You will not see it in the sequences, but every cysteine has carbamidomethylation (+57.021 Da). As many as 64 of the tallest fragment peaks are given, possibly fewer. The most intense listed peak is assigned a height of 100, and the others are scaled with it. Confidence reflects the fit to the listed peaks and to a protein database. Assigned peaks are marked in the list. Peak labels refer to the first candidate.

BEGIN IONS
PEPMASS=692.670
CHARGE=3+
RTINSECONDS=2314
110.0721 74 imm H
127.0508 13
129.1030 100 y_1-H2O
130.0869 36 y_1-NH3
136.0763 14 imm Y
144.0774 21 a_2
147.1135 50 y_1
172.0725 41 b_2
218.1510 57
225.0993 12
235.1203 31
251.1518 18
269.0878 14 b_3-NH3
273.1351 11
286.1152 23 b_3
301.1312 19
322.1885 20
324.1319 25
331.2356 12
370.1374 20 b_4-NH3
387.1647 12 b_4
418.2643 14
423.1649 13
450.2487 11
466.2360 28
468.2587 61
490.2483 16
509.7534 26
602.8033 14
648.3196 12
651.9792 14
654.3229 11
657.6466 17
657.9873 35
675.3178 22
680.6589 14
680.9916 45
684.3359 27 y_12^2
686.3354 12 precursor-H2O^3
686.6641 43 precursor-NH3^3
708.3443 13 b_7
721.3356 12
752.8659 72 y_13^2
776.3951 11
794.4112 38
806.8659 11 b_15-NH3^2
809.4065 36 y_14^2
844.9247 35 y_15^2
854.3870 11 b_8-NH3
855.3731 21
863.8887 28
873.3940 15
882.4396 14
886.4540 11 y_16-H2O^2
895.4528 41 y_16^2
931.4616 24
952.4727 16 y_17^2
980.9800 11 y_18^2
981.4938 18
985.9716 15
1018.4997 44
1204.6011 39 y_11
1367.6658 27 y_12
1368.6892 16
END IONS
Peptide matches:
1. NGNTALHYSVSHSNFSIVK picked at isotope +1 | tentative
2. N[Deamidated]GNTALHYSVSHSNFSIVK | speculative
Protein match: KN motif and ankyrin repeat domain-containing protein 4 (KANK4, Q5T7N3)
Taxon: Homo sapiens
Neutral mass: 2074.988 Da (M+1 peak)

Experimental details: Sampled organism(s): Homo sapiens. The method of fragmentation was HCD.